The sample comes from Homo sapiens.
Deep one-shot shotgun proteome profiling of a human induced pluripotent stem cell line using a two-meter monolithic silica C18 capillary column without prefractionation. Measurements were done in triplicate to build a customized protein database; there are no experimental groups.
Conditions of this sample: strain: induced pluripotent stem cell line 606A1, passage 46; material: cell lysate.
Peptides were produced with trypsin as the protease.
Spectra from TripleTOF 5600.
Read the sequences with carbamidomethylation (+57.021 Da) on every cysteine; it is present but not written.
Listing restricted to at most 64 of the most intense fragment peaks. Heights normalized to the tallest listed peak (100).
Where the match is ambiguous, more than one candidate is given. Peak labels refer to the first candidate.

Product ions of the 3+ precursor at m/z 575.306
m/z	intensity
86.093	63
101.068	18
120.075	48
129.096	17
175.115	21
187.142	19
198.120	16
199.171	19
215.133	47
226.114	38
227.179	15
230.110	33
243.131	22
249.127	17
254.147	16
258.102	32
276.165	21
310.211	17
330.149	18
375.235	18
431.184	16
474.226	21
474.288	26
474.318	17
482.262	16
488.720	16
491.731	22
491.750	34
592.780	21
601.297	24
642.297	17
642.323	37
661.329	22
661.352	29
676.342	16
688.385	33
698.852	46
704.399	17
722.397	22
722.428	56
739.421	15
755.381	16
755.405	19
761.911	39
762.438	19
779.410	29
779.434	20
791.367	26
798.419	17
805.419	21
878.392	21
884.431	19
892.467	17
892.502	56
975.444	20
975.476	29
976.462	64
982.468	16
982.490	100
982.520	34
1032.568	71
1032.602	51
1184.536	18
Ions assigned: y_1 +R 175.115; y_5 661.352; y_6 +H 798.419; y_8 +PS 982.490; y_8(2+) 491.750; y_10 +SD 1184.536; y_10(2+) 592.780; y_11(2+) +V 642.323; y_12(2+) +I 698.852; y_13(2+) +I 755.405; b_3-H2O 310.211; a_2 187.142
Hits:
* LTIIVSDPSHCNVLR (99%)
Mods: only the fixed ones | Formula: C74H126N22O23S | Calculated mass: 1722.9087 Da | Share of listed intensity explained: 21% | Bonds covered: 8 of 14 | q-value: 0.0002 | Protein: Ribonuclease P protein subunit p30 (RPP30, P78346) | Taxon: Homo sapiens | Observed mass: 1722.896 Da | Residues whose order the peaks leave open: L1-T2, S6-D7, P8-S9, C11-L14